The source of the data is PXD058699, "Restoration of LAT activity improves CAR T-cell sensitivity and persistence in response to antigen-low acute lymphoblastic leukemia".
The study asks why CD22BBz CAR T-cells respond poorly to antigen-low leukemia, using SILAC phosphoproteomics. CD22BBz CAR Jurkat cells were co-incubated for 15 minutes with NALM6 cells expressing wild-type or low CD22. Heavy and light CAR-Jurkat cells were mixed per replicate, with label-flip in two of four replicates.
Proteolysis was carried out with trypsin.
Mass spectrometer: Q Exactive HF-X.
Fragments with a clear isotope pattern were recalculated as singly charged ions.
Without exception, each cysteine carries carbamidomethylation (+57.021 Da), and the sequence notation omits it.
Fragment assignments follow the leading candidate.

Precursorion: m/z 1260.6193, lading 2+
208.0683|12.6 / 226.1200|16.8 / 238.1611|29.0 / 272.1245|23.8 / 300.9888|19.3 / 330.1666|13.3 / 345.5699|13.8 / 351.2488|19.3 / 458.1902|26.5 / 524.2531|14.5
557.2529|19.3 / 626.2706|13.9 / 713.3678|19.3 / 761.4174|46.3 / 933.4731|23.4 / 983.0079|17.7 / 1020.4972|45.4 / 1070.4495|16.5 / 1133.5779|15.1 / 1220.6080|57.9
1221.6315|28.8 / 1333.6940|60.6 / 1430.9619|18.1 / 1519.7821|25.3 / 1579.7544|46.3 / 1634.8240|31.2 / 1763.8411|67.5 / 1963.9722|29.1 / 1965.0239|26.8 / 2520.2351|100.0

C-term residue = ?
Arginine, i.e. R.

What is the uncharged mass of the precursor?
Multiplying (m/z − 1.00728) by 2 gives a neutral mass of 2519.224 Da.

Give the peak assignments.
238.1611 [y2] | 272.1245 [b3] | 330.1666 [int(SIE)] | 351.2488 [y3] | 458.1902 [b5] | 557.2529 [b6] | 626.2706 [b7-H2O] | 761.4174 [y6] | 933.4731 [y8] | 1020.4972 [y9] | 1070.4495 [b11-H2O] | 1133.5779 [y10] | 1220.6080 [y11] | 1333.6940 [y12] | 1519.7821 [y14] | 1634.8240 [y15] | 1763.8411 [y16] | 1963.9722 [y18] | 2520.2351 [prec]

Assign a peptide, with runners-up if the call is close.
DGVADVSIEDSVISLSGDHCIIGR(+6.02) 0.99

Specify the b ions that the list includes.
b3, b5 and b6.

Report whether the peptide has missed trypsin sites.
No missed sites.